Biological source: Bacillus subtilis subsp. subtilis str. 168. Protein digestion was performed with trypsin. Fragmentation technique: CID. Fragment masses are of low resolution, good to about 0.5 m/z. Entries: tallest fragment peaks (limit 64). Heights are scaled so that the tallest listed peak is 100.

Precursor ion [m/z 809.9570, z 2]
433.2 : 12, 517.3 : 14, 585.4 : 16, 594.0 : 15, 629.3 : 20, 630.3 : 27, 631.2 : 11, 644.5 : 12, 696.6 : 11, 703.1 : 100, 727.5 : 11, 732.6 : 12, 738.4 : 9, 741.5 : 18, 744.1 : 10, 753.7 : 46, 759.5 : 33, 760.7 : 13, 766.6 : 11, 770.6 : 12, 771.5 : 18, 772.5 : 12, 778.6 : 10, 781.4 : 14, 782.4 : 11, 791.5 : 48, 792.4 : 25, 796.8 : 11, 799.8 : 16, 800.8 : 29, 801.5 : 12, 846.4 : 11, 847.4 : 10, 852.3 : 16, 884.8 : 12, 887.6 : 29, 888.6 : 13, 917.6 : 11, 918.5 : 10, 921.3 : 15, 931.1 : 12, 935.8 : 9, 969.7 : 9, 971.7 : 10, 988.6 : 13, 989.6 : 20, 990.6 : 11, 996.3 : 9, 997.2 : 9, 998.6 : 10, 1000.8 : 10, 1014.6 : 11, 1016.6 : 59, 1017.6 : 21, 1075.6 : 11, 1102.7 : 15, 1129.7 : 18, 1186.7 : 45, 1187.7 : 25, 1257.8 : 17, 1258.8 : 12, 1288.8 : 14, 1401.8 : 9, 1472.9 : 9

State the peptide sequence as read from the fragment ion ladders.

Precursor m/z 809.9570 at 2+ works out to 1617.899 Da neutral mass.

y ions: C-terminus first, starting mass water plus a proton (19.018):
y ion 517.3: +498.3 = an unassigned stretch
y ion 759.5: +242.2 = possibly E + L/I, or K/Q + N
y ion 887.6: +128.1 = K/Q
y ion 1016.6: +129.0 = E
y ion 1129.7: +113.1 = L/I
y ion 1186.7: +57.0 = G
y ion 1257.8: +71.1 = A
From the final y ion to the whole peptide (MH+): 361.1 = an unassigned stretch

b series, N-terminal end first, starting from the mass of a proton (1.007):
b ion 433.2: +432.2 = an unassigned stretch
b ion 732.6: +299.4 = possibly L/I + W
b ion 989.6: +257.0 = possibly A + W, or C(+57.02) + P, or E + K/Q, or R + T
b ion 1102.7: +113.1 = L/I
b ion 1288.8: +186.1 = possibly W, or A + D, or E + G, or S + V
b ion 1401.8: +113.0 = L/I
b ion 1472.9: +71.1 = A
Gap from the last b ion to MH+ - H2O: 128.0 = K/Q

From b 989.6, y 759.5 and the neutral mass: 129.2 = E

Combined: {361.1}AGLE(K/Q)EL{186.1}LA(K/Q). These steps give only the mass of each gap. L stands for leucine or isoleucine, which have the same mass.

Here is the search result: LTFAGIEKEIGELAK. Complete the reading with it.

Gap 361.1 -> LTF (361.200)
Gap 186.1 -> GE (186.064)
Calculated mass 1617.898 Da; observed 1617.899 Da.

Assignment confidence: near certain
Peak identities:
517.3,y5
759.5,y7
887.6,y8
1016.6,y9
1129.7,y10
1186.7,y11
594.0,y11 2+
1257.8,y12
703.1,y13 2+
753.7,y14 2+
433.2,b4
732.6,b7
989.6,b9
1102.7,b10
1288.8,b12
1401.8,b13
1472.9,b14
741.5,y7-H2O
998.6,y9-H2O
585.4,b6-H2O
888.6,y8 M+1
990.6,b9 M+1
1017.6,y9 M+1
1187.7,y11 M+1
1258.8,y12 M+1